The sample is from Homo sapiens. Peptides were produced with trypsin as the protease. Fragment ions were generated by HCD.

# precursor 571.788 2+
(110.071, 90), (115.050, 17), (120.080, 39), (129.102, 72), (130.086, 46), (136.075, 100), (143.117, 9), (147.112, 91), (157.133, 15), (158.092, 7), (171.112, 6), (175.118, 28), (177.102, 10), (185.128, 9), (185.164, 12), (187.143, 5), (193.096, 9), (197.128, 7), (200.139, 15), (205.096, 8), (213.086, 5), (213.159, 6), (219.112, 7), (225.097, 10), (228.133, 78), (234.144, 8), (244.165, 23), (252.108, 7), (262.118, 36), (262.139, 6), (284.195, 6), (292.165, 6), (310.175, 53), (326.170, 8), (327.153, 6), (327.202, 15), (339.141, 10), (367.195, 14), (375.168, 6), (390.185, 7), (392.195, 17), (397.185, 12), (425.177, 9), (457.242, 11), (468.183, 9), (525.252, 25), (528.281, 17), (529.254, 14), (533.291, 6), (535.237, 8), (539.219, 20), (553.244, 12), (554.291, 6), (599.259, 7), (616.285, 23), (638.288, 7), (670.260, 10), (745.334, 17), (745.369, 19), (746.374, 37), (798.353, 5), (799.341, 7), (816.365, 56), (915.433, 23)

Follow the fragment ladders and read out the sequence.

The precursor at m/z 571.788, charge 2+, has a neutral mass of 1141.561 Da.

y ladder (C-terminus first), start = water + proton (19.018):
y1 147.112: +128.094 = K
y3 392.195: +245.083 = a gap, perhaps M + N
y4 529.254: +137.059 = H
y5 616.285: +87.031 = S
y6 745.334: +129.049 = E
y7 816.365: +71.031 = A
y8 915.433: +99.068 = V
Last y ion to MH+: 227.14 = a gap, perhaps A + R, or L/I + N, or Q + V

b series, read from the N-terminus, starting from a proton (1.007):
b 115.050: +114.043 = perhaps N, or G + G
b 228.133: +113.083 = L/I
b 327.202: +99.069 = V

Reading, N- to C-terminus: (114.043 Da)LVAESH(245.083 Da)K (unresolved stretches are given as masses). Leu and Ile weigh the same, so both are written L.

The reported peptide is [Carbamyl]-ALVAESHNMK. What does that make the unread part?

[Carbamyl]-A accounts for the 114.043 gap (calc. 114.043).
NM accounts for the 245.083 gap (calc. 245.083).
The whole peptide comes to 1141.555 Da, against 1141.561 measured.

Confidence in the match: almost certain
Fragment matches: imm(H) = 110.071, b1 = 115.050, y1-H2O = 129.102, y1-NH3 = 130.086, int VA-CO = 143.117, y1 = 147.112, int VA = 171.112, int LV-CO = 185.164, a2 = 200.139, int LV = 213.159, int SH = 225.097, b2 = 228.133, int HN = 252.108, int LVA = 284.195, b3 = 327.202, int SHN = 339.141, y3-NH3 = 375.168, y3 = 392.195, int AESH = 425.177, int ESHN = 468.183, y4 = 529.254, y5-NH3 = 599.259, y5 = 616.285, y6 = 745.334, y7-H2O = 798.353, y7-NH3 = 799.341, y7 = 816.365, y8 = 915.433